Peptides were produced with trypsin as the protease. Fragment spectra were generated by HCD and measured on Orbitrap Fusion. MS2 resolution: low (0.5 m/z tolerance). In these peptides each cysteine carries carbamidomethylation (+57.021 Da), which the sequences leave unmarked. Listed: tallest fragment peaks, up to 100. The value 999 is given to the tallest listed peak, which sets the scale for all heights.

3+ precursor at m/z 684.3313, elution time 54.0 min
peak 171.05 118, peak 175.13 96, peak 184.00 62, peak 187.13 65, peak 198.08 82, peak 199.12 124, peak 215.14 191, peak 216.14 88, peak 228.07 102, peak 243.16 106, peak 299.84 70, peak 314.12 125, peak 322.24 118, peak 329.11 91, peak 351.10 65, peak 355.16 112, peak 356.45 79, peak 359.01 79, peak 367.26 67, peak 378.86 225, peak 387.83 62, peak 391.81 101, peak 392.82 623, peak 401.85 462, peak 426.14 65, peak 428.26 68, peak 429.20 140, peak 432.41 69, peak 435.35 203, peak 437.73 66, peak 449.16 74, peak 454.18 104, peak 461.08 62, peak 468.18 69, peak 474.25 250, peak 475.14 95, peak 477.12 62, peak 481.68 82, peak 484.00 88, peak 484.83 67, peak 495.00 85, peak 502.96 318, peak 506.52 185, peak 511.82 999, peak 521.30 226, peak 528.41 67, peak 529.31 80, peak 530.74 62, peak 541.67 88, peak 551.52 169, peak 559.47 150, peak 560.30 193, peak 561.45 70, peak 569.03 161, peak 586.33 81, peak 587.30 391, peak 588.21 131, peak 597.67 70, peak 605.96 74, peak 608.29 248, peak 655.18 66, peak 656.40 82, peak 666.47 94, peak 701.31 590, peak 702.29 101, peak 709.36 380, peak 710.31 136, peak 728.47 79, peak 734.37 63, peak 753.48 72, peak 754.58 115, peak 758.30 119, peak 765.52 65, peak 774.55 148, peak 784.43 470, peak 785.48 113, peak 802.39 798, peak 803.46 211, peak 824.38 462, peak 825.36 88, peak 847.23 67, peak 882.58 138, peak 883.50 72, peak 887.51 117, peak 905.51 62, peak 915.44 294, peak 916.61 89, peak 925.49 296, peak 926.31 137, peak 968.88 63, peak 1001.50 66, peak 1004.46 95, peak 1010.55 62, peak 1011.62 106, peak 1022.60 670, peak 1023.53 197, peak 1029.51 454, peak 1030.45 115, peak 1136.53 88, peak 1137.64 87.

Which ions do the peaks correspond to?
- y1+ +R, 175.13
- y2+ +F, 322.24
- y4+ +QA, 521.30
- y5+ +S, 608.29
- y6+ +T, 709.36
- y6++, 355.16
- y7+ +D, 824.38
- y8+ +T, 925.49
- y9+ +P, 1022.60
- y9++, 511.82
- y10+ +N, 1136.53
- y10++, 569.03
- b4+, 474.25
- b5+ +L, 587.30
- b6+ +N, 701.31
- b7+ +T, 802.39
- b7++, 401.85
- b8+ +L, 915.44
- b9+ +N, 1029.51
- b7-H2O+, 784.43
- a8+, 887.51
- b4+ 13C, 475.14
- b5+ 13C, 588.21
- b6+ 13C, 702.29
- y6+ 13C, 710.31
- b7-H2O+ 13C, 785.48
- b7+ 13C, 803.46
- y7+ 13C, 825.36
- b8+ 13C, 916.61
- y8+ 13C, 926.31
- y9+ 13C, 1023.53
- b9+ 13C, 1030.45

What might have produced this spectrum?
RSDDLNTLNPTDTSQAFR (99%)

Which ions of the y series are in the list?
y1, y2, y4, y5, y6, y7, y8, y9 and y10.

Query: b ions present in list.
b4, b5, b6, b7, b8 and b9.

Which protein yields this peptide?
LPS-assembly protein LptD (lptD, A0ABX1UIC5, Sphingomonas sanguinis), residues 290 to 307.

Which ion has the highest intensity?
Assignment for m/z 511.82: y9++, i.e. the last 9 residues (PTDTSQAFR), charge 2+.